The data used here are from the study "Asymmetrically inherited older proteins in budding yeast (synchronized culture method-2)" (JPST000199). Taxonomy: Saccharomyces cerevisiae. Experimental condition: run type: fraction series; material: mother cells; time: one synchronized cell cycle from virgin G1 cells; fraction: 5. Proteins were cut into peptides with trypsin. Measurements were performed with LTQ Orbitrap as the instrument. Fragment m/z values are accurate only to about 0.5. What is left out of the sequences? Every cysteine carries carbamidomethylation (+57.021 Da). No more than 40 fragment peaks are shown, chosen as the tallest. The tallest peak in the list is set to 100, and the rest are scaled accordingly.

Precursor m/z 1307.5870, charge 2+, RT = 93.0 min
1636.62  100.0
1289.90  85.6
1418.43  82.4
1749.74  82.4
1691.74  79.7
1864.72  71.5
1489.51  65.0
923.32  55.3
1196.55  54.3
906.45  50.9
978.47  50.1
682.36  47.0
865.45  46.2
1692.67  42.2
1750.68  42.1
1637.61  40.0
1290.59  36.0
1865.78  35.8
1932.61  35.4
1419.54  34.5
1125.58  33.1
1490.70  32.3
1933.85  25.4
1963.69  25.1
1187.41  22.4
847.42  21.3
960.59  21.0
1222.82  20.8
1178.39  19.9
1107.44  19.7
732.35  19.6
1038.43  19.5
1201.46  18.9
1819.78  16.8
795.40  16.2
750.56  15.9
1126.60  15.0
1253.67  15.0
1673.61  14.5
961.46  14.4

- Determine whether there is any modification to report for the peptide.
  Modifications to report: none.

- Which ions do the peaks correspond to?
  682.36: y6; 795.40: y7; 923.32: y8; 1038.43: y9; 1201.46: y10; 1418.43: y12; 1489.51: y13; 1636.62: y14; 1749.74: y15; 1864.72: y16; 1963.69: y17; 1187.41: y21²⁺; 1222.82: y22²⁺; 750.56: b8; 865.45: b9; 978.47: b10; 1125.58: b11; 1196.55: b12; 1253.67: b13; 1691.74: b16; 1819.78: b17; 1932.61: b18; 732.35: b8-H2O; 847.42: b9-H2O; 960.59: b10-H2O; 1107.44: b11-H2O; 1673.61: b16-H2O; 1126.60: b11 M+1; 1419.54: y12 M+1; 1490.70: y13 M+1; 1637.61: y14 M+1; 1692.67: b16 M+1; 1750.68: y15 M+1; 1865.78: y16 M+1

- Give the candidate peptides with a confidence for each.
  VAANGHTVDIFAGCYDQIGMSEMK (confidence 0.99)